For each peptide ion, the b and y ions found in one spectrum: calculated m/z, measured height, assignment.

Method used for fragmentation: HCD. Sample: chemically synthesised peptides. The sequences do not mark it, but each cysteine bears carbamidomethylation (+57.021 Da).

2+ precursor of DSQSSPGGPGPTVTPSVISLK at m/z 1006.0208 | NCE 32
(147.113 : 16) y1
(203.066 : 8) b2
(331.125 : 19) b3
(347.229 : 40) y3
(460.313 : 22) y4
(571.345 : 12) y11^2+
(648.382 : 27) y13^2+
(676.893 : 15) y14^2+
(743.466 : 79) y7
(753.930 : 100) y16^2+
(797.446 : 9) y17^2+
(844.514 : 63) y8
(943.582 : 20) y9
(1044.630 : 13) y10
(1141.683 : 33) y11
(1295.757 : 60) y13
(1352.778 : 22) y14
(1409.800 : 10) y15
(1506.853 : 49) y16

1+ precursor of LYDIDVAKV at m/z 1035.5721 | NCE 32
(246.181 : 24) y2
(277.155 : 27) b2
(317.218 : 24) y3
(392.182 : 100) b3
(416.287 : 19) y4
(505.266 : 10) b4
(531.314 : 16) y5
(620.293 : 56) b5
(644.398 : 10) y6
(719.361 : 15) b6
(759.425 : 6) y7
(790.398 : 7) b7
(922.488 : 3) y8

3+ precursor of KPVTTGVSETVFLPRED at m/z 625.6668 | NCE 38
(134.045 : 24) y1
(226.155 : 17) b2
(325.223 : 10) b3
(419.188 : 4) y3
(426.271 : 4) b4
(500.769 : 4) b10^2+
(516.241 : 89) y4
(527.319 : 9) b5
(584.340 : 12) b6
(629.325 : 38) y5
(683.409 : 28) b7
(770.441 : 13) b8
(776.394 : 100) y6
(875.462 : 16) y7
(899.483 : 13) b9
(976.510 : 12) y8
(1000.531 : 15) b10
(1099.599 : 6) b11

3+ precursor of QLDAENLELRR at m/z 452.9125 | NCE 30
(175.119 : 10) y1
(222.656 : 6) y3^2+
(242.150 : 1) b2
(287.177 : 2) y4^2+
(343.719 : 4) y5^2+
(400.741 : 23) y6^2+
(444.304 : 3) y3
(465.262 : 27) y7^2+
(500.780 : 54) y8^2+
(558.294 : 100) y9^2+
(573.347 : 2) y4
(591.809 : 3) b10^2+
(614.836 : 11) y10^2+

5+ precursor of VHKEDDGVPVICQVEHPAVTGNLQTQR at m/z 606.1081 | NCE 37
(175.119 : 30) y1
(202.616 : 3) y3^2+
(237.135 : 32) b2
(294.143 : 2) b8^3+
(303.178 : 16) y2
(305.153 : 1) b5^2+
(323.188 : 4) y5^2+
(362.667 : 4) b6^2+
(365.230 : 3) b3
(391.177 : 4) b7^2+
(404.225 : 100) y3
(440.712 : 12) b8^2+
(489.238 : 17) b9^2+
(494.272 : 4) b4
(532.284 : 82) y4
(538.772 : 11) b10^2+
(592.823 : 2) y11^2+
(595.314 : 2) b11^2+
(609.299 : 7) b5
(675.330 : 2) b12^2+
(716.372 : 3) y19^3+
(724.326 : 7) b6
(739.359 : 6) b13^2+
(759.411 : 6) y6
(775.408 : 2) y14^2+
(781.348 : 26) b7
(816.432 : 10) y7
(839.437 : 1) y15^2+
(853.414 : 4) b15^2+
(880.416 : 42) b8
(917.480 : 12) y8
(919.452 : 6) y16^2+
(975.994 : 3) y17^2+
(976.486 : 3) y26^3+
(977.469 : 4) b9
(1005.989 : 2) b18^2+
(1016.548 : 6) y9
(1076.537 : 7) b10
(1087.585 : 3) y10
(1184.638 : 19) y11
(1321.697 : 3) y12
(1450.740 : 1) y13

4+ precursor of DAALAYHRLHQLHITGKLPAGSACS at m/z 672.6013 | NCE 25
(106.050 : 31) y1
(187.071 : 34) b2
(258.108 : 34) b3
(266.081 : 59) y2
(337.118 : 6) y3
(371.193 : 6) b4
(442.230 : 6) b5
(509.604 : 9) b13^3+
(524.758 : 3) y11^2+
(547.299 : 6) b14^3+
(580.981 : 6) b15^3+
(642.687 : 3) b17^3+
(649.261 : 6) y7
(680.381 : 6) b18^3+
(695.037 : 3) y19^3+
(695.373 : 9) b12^2+
(736.411 : 9) b20^3+
(749.392 : 19) y20^3+
(755.419 : 6) b21^3+
(763.902 : 22) b13^2+
(770.401 : 6) y15^2+
(773.071 : 38) y21^3+
(784.429 : 16) b22^3+
(808.108 : 100) b23^3+
(810.766 : 31) y22^3+
(820.444 : 6) b14^2+
(834.445 : 53) y23^3+
(861.452 : 50) b24^3+
(1048.509 : 6) y11

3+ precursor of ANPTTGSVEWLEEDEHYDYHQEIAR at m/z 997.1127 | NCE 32
(175.119 : 30) y1
(186.087 : 69) b2
(246.156 : 23) y2
(283.140 : 15) b3
(359.240 : 30) y3
(384.188 : 10) b4
(488.283 : 25) y4
(597.781 : 5) y9^2+
(616.341 : 44) y5
(666.310 : 27) y10^2+
(730.831 : 27) y11^2+
(753.400 : 49) y6
(788.345 : 18) y12^2+
(852.866 : 29) y13^2+
(916.464 : 96) y7
(917.387 : 64) y14^2+
(973.929 : 73) y15^2+
(1031.490 : 82) y8
(1066.969 : 100) y16^2+
(1131.490 : 97) y17^2+
(1181.025 : 33) y18^2+
(1194.554 : 71) y9
(1224.541 : 42) y19^2+
(1253.051 : 77) y20^2+
(1303.575 : 92) y21^2+
(1331.613 : 45) y10
(1354.099 : 47) y22^2+
(1402.625 : 32) y23^2+
(1460.655 : 29) y11
(1575.682 : 23) y12
(1704.725 : 21) y13
(1833.767 : 25) y14
(1946.852 : 11) y15

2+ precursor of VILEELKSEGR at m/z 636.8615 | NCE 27
(213.160 : 39) b2
(232.140 : 13) y2
(326.244 : 10) b3
(361.183 : 3) y3
(409.722 : 3) y7^2+
(448.215 : 26) y4
(455.286 : 6) b4
(474.243 : 13) y8^2+
(530.785 : 100) y9^2+
(576.310 : 23) y5
(584.329 : 10) b5
(587.327 : 29) y10^2+
(689.394 : 19) y6
(697.413 : 6) b6
(818.437 : 23) y7
(947.479 : 32) y8
(1060.563 : 58) y9

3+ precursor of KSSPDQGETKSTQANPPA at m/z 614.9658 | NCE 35
(187.108 : 40) y2
(216.134 : 2) b2
(284.160 : 100) y3
(303.166 : 4) b3
(398.203 : 1) y4
(515.246 : 6) b5
(623.799 : 1) b12^2+
(643.305 : 3) b6
(687.828 : 4) b13^2+
(700.326 : 2) b7
(723.347 : 8) b14^2+
(780.368 : 21) b15^2+
(828.895 : 3) b16^2+
(829.369 : 5) b8
(930.416 : 3) b9